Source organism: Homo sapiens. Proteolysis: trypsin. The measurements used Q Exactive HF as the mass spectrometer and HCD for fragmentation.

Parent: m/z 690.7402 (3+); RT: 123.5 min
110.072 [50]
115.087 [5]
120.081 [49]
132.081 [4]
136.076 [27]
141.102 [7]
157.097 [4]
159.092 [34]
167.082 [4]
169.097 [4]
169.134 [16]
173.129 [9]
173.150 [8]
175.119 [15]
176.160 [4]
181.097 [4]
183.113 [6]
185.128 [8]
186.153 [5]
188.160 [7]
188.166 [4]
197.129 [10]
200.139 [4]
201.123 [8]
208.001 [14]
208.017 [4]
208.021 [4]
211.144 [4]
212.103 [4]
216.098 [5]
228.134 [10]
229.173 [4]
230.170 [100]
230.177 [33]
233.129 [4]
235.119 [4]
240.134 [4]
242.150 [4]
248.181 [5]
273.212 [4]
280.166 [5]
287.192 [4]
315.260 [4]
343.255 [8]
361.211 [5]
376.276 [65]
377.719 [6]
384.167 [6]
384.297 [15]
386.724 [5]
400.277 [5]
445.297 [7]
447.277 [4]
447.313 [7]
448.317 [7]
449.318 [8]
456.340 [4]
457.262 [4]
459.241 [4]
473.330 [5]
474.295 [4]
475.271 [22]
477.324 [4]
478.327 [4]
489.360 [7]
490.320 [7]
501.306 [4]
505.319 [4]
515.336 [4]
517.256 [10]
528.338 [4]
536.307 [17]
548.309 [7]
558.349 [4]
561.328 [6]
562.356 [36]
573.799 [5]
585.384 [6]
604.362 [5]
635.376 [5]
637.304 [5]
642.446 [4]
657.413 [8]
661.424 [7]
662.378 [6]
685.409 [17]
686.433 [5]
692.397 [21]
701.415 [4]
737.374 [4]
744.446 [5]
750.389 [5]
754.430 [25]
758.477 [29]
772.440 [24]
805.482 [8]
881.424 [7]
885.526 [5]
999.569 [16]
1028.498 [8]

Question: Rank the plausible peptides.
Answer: [TMT6plex]-TGSPLSLNLAEPVWK[TMT6plex], 99%

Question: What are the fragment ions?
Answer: 376.276 y1, 562.356 y2, 661.424 y3, 758.477 y4, 475.271 b3, 685.409 b5, 772.440 b6, 885.526 b7, 999.569 b8, 457.262 b3-18, 754.430 b6-18, 447.277 a3, 657.413 a5, 744.446 a6, 159.092 W immonium, 230.170 tag ion

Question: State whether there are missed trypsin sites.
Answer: There are none.

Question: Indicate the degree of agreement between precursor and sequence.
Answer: The error is +2.9 ppm relative to the theoretical m/z of 690.7382.